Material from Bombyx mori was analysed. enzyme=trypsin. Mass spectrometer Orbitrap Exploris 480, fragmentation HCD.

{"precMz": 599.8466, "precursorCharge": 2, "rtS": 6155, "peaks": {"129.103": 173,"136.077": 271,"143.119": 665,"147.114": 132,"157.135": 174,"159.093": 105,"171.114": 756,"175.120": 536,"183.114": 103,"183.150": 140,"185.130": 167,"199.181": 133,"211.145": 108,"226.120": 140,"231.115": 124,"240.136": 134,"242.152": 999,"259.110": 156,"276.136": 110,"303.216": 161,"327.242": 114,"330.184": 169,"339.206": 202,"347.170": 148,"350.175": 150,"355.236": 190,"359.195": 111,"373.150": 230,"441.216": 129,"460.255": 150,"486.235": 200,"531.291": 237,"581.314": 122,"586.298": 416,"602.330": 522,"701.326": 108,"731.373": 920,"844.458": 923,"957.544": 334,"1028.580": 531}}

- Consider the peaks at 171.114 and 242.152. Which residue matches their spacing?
  The step is 71.038; alanine (A) has residue mass 71.037 and matches it.

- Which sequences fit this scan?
  - AVALLEAALGDR [firm]

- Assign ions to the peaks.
  b3 242.15, y8 844.46, y7 731.37, b2 171.11, a2 143.12, y1 175.12, y10 1028.58, y6 602.33, y9 957.54, y5 531.29, b4 355.24, int AL-CO 157.14, int AL 185.13, y4 460.26, y3 347.17, a4 327.24

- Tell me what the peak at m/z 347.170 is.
  It is y3 at m/z 347.170: the last 3 residues (GDR), charge 1+.